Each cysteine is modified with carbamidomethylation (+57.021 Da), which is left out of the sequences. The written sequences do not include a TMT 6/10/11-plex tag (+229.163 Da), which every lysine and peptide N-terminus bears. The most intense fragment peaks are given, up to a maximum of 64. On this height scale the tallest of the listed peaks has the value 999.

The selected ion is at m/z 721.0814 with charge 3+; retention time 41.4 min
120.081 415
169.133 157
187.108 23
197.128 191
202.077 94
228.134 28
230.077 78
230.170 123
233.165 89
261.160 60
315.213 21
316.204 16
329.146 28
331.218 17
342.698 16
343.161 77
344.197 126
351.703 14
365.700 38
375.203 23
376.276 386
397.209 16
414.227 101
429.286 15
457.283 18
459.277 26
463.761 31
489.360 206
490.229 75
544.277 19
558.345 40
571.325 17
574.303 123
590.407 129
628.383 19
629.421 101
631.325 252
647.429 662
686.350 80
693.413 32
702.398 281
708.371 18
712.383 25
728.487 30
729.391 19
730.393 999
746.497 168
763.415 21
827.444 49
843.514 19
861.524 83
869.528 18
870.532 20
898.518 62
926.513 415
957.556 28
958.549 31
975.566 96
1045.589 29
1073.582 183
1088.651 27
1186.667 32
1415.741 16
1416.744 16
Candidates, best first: {"TENGVPVFLNDVGTLK": 0.99}
Molecular formula: C92[13C]8H163N21[15N]2O29
Explained intensity: 91%
Bonds covered: 14 of 15
Order not shown by the fragments: E2-N3
Identified fragments:
120.081 415 Imm-F
169.133 157 internal VP-CO
187.108 23 unknown
197.128 191 internal VP
202.077 94 unknown
228.134 28 internal LN
230.077 78 internal ND
230.170 123 cleaved tag
233.165 89 internal FL-CO
261.160 60 internal FL
315.213 21 y4-H2O^2+
316.204 16 unknown
329.146 28 internal NDV
331.218 17 b1
342.698 16 unknown
343.161 77 internal LND
344.197 126 internal PVF
351.703 14 unknown
365.700 38 unknown
375.203 23 internal FLN
376.276 386 y1
397.209 16 unknown
414.227 101 unknown
429.286 15 unknown
457.283 18 internal PVFL
459.277 26 unknown
463.761 31 unknown
489.360 206 y2
490.229 75 internal FLND
544.277 19 unknown
558.345 40 unknown
571.325 17 internal PVFLN
574.303 123 b3
590.407 129 y3
628.383 19 unknown
629.421 101 y4-H2O
631.325 252 b4
647.429 662 y4
686.350 80 internal PVFLND
693.413 32 unknown
702.398 281 a5
708.371 18 unknown
712.383 25 b5-H2O
728.487 30 y5-H2O
729.391 19 unknown
730.393 999 b5
746.497 168 y5
763.415 21 unknown
827.444 49 b6
843.514 19 y6-H2O
861.524 83 y6
869.528 18 unknown
870.532 20 unknown
898.518 62 a7
926.513 415 b7
957.556 28 y7-H2O
958.549 31 y7-NH3
975.566 96 y7
1045.589 29 a8
1073.582 183 b8
1088.651 27 y8
1186.667 32 b9
1415.741 16 b11
1416.744 16 b11 iso1

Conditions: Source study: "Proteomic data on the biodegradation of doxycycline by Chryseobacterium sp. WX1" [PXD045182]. Biological source: Chryseobacterium sp. P567. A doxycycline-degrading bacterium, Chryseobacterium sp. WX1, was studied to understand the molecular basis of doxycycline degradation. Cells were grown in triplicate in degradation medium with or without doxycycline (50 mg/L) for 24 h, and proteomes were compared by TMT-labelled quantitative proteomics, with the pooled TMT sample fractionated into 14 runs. Protease used: trypsin. Fragment spectra were generated by HCD and measured on Orbitrap Exploris 480.